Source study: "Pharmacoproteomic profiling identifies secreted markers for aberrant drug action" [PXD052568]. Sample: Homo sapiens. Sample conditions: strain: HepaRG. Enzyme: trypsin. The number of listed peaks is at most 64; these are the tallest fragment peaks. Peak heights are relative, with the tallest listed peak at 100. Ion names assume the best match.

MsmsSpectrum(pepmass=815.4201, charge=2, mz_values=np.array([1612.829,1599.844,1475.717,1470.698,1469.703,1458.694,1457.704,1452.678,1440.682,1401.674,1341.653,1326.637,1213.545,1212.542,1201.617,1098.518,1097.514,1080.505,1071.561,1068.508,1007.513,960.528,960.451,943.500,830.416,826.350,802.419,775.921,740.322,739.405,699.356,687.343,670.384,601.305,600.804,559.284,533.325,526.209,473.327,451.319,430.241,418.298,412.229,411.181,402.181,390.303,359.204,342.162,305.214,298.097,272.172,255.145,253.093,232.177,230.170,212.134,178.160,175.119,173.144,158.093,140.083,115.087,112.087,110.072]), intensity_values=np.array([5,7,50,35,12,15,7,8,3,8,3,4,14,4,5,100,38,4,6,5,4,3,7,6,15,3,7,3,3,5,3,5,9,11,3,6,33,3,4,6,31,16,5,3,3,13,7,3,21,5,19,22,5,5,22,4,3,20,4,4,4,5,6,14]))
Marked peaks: 175.12 -> y1 +R | 272.17 -> y2 +P | 359.20 -> y3 +S | 430.24 -> y4 +A | 559.28 -> y5 +E | 687.34 -> y6 +Q | 960.45 -> y8 +C[Carbamidomethyl]L | 1097.51 -> y9 +H | 1212.54 -> y10 +D | 418.30 -> b1 +[TMTpro]-L | 533.33 -> b2 +D | 670.38 -> b3 +H | 830.42 -> b4 +C[Carbamidomethyl] | 943.50 -> b5 +L | 1071.56 -> b6 +Q | 600.80 -> b7^2 +E | 158.09 -> y1-NH3 | 255.15 -> y2-NH3 | 412.23 -> y4-H2O | 1341.65 -> b9-NH3 | 390.30 -> a1 | 802.42 -> a4 | 253.09 -> int. DH | 298.10 -> int. HC[Carbamidomethyl] | 402.18 -> int. C[Carbamidomethyl]LQ | 411.18 -> int. HC[Carbamidomethyl]L | 526.21 -> int. DHC[Carbamidomethyl]L | 110.07 -> immonium H | 112.09 -> immonium R-NH3 | 305.21 -> tag ion
Interpretation: [TMTpro]-LDHC[Carbamidomethyl]LQEASPR [confident, 99%]
Monoisotopic mass: 1628.8265 Da; Cleavages seen: 10 of 10; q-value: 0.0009; Source protein: GH3 domain-containing protein (GHDC, Q8N2G8); Location: 459-469; Species: Homo sapiens; Precursor neutral mass: 1628.826 Da